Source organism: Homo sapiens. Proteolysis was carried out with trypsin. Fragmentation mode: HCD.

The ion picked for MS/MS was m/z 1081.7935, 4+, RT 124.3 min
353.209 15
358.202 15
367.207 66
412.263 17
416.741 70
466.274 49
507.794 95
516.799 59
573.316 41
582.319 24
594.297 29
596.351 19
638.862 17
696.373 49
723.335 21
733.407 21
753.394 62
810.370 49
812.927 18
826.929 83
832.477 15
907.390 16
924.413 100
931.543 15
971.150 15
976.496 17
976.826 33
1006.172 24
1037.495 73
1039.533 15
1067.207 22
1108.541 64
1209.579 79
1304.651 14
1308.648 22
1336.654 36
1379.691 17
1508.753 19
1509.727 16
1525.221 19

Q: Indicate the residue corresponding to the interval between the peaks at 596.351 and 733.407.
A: The step is 137.056; histidine (H) has residue mass 137.059 and matches it.

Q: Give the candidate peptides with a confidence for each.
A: RAALPSHVVTMLDNFPTNLHPM[Oxidation]SQLSAAVTALNSESNFAR (0.99)

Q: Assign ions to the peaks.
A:
  594.297 y5
  723.335 y6
  810.370 y7
  924.413 y8
  1037.495 y9
  1108.541 y10
  1209.579 y11
  1308.648 y12
  1379.691 y13
  1336.654 y25++
  412.263 b4
  596.351 b6
  733.407 b7
  367.207 b7++
  832.477 b8
  416.741 b8++
  931.543 b9
  466.274 b9++
  516.799 b10++
  582.319 b11++
  638.862 b12++
  696.373 b13++
  753.394 b14++
  826.929 b15++
  1039.533 b19++
  1508.753 b28++
  1006.172 b28+++
  907.390 y8-NH3
  1304.651 y25-CH4SO++
  358.202 b7-H2O++
  507.794 b10-H2O++
  573.316 b11-H2O++

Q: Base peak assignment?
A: At m/z 924.413: y8, corresponding to the last 8 residues (NSESNFAR), charge 1+.